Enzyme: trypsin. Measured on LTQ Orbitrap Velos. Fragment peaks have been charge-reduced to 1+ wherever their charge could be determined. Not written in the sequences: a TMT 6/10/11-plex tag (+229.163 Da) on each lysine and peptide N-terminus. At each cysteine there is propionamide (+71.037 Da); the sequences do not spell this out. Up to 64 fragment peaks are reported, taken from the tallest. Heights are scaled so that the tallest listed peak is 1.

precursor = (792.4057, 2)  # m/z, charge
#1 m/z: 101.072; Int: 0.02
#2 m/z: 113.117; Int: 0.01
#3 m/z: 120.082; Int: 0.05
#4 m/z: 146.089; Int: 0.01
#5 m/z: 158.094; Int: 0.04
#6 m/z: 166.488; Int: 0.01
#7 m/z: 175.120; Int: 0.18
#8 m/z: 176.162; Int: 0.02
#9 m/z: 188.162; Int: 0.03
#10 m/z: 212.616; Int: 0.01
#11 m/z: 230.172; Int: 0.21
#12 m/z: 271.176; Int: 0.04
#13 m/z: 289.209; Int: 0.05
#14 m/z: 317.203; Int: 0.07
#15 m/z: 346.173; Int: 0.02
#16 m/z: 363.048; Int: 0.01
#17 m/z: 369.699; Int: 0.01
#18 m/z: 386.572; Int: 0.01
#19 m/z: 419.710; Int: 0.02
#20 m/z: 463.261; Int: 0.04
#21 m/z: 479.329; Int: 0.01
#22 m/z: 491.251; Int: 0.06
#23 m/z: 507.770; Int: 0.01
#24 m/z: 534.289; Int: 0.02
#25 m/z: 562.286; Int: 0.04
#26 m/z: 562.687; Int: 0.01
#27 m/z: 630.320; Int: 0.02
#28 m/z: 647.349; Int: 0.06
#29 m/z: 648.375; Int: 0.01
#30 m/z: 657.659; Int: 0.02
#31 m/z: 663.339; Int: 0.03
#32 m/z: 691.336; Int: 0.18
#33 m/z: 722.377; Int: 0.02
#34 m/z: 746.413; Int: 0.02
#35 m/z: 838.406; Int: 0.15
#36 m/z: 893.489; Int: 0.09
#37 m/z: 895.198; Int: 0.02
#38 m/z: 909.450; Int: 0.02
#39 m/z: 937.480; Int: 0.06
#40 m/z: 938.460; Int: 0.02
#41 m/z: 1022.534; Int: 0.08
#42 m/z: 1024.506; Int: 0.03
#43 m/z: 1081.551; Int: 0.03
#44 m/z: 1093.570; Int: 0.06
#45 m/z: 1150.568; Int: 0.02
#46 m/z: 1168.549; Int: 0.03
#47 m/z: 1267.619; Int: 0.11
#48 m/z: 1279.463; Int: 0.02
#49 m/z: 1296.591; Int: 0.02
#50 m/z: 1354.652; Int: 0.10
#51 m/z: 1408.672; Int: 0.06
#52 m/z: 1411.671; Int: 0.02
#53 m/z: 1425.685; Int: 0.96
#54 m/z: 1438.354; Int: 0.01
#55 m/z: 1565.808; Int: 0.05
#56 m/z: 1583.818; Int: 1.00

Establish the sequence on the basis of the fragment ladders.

Precursor (2+) at m/z 792.4057: neutral mass 1582.797 Da.

y series, C-terminal end first, starting from the mass of water plus a proton (19.018):
y1 175.120: +156.102 = R
y? 647.349: +472.229 = an unresolved gap
y? 746.413: +99.064 = V
y? 893.489: +147.076 = F
y? 1022.534: +129.045 = E
y? 1093.570: +71.036 = A
y? 1267.619: +174.049 = C(+71.04)
Last y -> MH+ (whole peptide): 316.19 = S with the terminal +229.16

For the b series, read from the N-terminus and start from a proton (1.007):
b1 317.203: +316.196 = S with the terminal +229.16
b2 491.251: +174.048 = C(+71.04)
b3 562.286: +71.035 = A
b4 691.336: +129.050 = E
b5 838.406: +147.070 = F
b6 937.480: +99.074 = V
b7 1024.506: +87.026 = S
b9 1168.549: +144.043 = maybe G + S; order not shown
b10 1296.591: +128.042 = Q
Between the last b ion and the whole peptide (MH+ - H2O): 269.20 = maybe L/I + R; order not shown

The complement of y 175.120 lies 113.10 from b 1296.591: L/I

These singly charged ions give only part of the sequence: SCAEFVS<144.043>QLR. I and L are not distinguished.

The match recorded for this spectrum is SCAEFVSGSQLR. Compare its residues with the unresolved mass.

- GS: calculated 144.053, observed 144.043
Its calculated mass is 1582.798 Da, and the precursor gives 1582.797.

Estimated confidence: 0.99
Interpreted peaks: [(1583.82, "prec"), (230.17, "cleaved tag"), (175.12, "y1"), (691.34, "b4"), (838.41, "b5"), (1267.62, "y11"), (893.49, "y8"), (1022.53, "y9"), (317.20, "b1"), (937.48, "b6"), (491.25, "b2"), (1093.57, "y10"), (647.35, "y6"), (120.08, "Imm-F"), (289.21, "a1"), (463.26, "a2"), (158.09, "y1-NH3"), (562.29, "b3"), (271.18, "y2-NH3"), (1168.55, "b9"), (1024.51, "b7"), (663.34, "a4"), (101.07, "Imm-Q"), (1296.59, "b10"), (746.41, "y7"), (534.29, "a3"), (1150.57, "b9-H2O"), (630.32, "y6-NH3")]